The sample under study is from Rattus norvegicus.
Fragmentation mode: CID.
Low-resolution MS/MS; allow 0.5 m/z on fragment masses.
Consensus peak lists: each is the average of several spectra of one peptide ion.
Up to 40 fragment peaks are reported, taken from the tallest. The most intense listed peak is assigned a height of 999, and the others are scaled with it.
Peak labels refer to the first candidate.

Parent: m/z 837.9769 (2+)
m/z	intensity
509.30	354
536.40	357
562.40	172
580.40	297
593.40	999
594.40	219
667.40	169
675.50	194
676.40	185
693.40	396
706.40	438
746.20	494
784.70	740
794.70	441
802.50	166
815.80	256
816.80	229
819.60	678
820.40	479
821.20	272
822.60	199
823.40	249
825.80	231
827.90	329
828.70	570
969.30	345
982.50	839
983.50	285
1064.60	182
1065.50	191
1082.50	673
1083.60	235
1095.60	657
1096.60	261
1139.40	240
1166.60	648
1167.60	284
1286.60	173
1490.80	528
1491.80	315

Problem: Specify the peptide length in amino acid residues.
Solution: It has 15 residues.

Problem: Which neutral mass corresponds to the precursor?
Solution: Evaluating 2 × (m/z − 1.00728) gives 1673.939 Da.

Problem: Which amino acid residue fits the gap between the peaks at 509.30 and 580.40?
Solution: Taking the difference yields 71.10, in agreement with alanine (A), residue mass 71.04.

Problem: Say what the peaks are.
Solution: 536.40 -> y4, 593.40 -> y5 +G, 706.40 -> y6 +L, 819.60 -> y7 +L, 982.50 -> y8 +Y, 1095.60 -> y9 +L, 1166.60 -> y10 +A, 1490.80 -> y13 +PNL, 746.20 -> y13++, 794.70 -> y14++ +P, 509.30 -> b5, 580.40 -> b6 +A, 693.40 -> b7 +L, 969.30 -> b9 +YL, 1082.50 -> b10 +L, 1139.40 -> b11 +G, 1286.60 -> b12 +F, 802.50 -> y7-NH3, 562.40 -> b6-H2O, 675.50 -> b7-H2O, 1064.60 -> b10-H2O, 1065.50 -> b10-NH3, 828.70 -> parent-H2O++, 594.40 -> y5 13C, 983.50 -> y8 13C, 1083.60 -> b10 13C, 1096.60 -> y9 13C, 1167.60 -> y10 13C, 1491.80 -> y13 13C

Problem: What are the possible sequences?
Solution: SPPNLALYLLGFELK 99%

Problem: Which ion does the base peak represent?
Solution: Ion y5 is the peak at m/z 593.40: the last 5 residues (GFELK), charge 1+.

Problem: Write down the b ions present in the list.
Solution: b5, b6, b7, b9, b10, b11 and b12.

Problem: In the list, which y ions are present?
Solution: y4, y5, y6, y7, y8, y9, y10, y13 and y14.

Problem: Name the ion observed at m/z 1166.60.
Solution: m/z 1166.60: y10, the last 10 residues (ALYLLGFELK), charge 1+.